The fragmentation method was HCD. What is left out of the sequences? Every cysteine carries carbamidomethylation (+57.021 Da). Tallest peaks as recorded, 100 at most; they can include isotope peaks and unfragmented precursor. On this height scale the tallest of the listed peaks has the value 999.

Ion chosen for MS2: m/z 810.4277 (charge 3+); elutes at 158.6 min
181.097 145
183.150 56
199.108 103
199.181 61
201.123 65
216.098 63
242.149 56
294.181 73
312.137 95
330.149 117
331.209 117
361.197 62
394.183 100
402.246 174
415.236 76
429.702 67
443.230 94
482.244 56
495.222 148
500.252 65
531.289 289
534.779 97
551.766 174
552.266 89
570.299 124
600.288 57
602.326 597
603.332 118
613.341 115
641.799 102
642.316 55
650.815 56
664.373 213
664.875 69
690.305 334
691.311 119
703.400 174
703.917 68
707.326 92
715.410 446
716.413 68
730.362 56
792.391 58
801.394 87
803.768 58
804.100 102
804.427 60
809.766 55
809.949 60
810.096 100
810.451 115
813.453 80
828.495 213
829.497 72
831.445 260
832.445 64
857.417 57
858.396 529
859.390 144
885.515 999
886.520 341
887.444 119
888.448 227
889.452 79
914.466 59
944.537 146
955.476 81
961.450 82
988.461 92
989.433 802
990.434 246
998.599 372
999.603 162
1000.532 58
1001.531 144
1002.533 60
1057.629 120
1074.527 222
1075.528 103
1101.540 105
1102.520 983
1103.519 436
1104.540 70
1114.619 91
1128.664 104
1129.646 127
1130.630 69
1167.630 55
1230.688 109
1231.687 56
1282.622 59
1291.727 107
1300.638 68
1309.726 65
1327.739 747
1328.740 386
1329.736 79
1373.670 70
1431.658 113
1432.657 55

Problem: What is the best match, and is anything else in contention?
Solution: RTQ(deam)TSDPAMLPTMIGLLAEAGVR [99%]

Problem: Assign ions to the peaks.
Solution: y9 885.515 | b10 1102.520 | b9 989.433 | y13 1327.739 | y6 602.326 | b8 858.396 | y7 715.410 | b10 13C 1103.519 | y13 13C 1328.740 | y10 998.599 | y9 13C 886.520 | b6 690.305 | y5 531.289 | b9 13C 990.434 | a10 1074.527 | y8 828.495 | y13 2+ 664.373 | y4 402.246 | b10 2+ 551.766 | y10 13C 999.603 | b9 2+ 495.222 | PT-H2O internal 181.097 | y11 1129.646 | b6 13C 691.311 | y6 13C 603.332 | y3 331.209 | PTM internal 330.149 | PTMIGL internal 613.341 | b13 1431.658 | y12 1230.688 | a10 13C 1075.528 | PT internal 199.108 | b7 2+ 394.183 | PTM-H2O internal 312.137 | MLPT internal 443.230 | b13-H2O 2+ 707.326 | b10 2+ 13C 552.266 | b15 2+ 801.394 | y13 13C2 1329.736 | MIGL internal 415.236 | y8 13C 829.497 | y13 2+ 13C 664.875 | y7 13C 716.413 | b8 2+ 429.702 | PTMIG internal 500.252 | y13-H2O 1309.726 | b17 2+ 914.466 | b11 2+ 600.288 | y12 13C 1231.687 | b12 2+ 650.815 | b13 13C 1432.657

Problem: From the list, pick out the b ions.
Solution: b6, b7, b8, b9, b10, b11, b12, b13, b15 and b17.

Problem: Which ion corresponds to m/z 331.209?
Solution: At m/z 331.209 the ion is y3, which denotes the last 3 residues (GVR), charge 1+.

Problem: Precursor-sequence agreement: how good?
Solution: +6.5 ppm, based on a calculated m/z of 810.4224.